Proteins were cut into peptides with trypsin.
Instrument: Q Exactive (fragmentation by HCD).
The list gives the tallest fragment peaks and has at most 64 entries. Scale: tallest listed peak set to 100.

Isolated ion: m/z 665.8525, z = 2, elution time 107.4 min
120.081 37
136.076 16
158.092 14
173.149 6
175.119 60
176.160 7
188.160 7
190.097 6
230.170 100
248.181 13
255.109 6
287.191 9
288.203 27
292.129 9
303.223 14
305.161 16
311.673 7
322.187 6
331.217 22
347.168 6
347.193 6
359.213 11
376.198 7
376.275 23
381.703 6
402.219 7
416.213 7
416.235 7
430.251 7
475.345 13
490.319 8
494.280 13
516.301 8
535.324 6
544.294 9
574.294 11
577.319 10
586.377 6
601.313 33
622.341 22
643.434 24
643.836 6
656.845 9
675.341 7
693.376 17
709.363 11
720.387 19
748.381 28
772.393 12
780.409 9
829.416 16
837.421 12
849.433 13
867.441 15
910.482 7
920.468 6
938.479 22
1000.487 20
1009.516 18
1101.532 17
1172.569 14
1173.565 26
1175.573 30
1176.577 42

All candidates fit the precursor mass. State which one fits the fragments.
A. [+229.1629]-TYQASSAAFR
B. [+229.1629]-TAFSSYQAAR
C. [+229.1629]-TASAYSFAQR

Answer: A, [+229.1629]-TYQASSAAFR. Series b and y, matched ions: 13 for A, 3 for B and 3 for C.

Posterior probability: 0.99
Fragment matches: 120.081 = F immonium, 136.076 = Y immonium, 158.092 = y1-NH3, 175.119 = y1, 230.170 = cleaved tag, 303.223 = a1, 305.161 = y2-NH3, 322.187 = y2, 331.217 = b1, 376.198 = y3-NH3, 494.280 = b2, 622.341 = b3, 656.845 = precursor-H2O²⁺, 693.376 = b4, 709.363 = y7, 780.409 = b5, 837.421 = y8, 849.433 = b6-H2O, 867.441 = b6, 910.482 = a7, 920.468 = b7-H2O, 938.479 = b7, 1000.487 = y9, 1009.516 = b8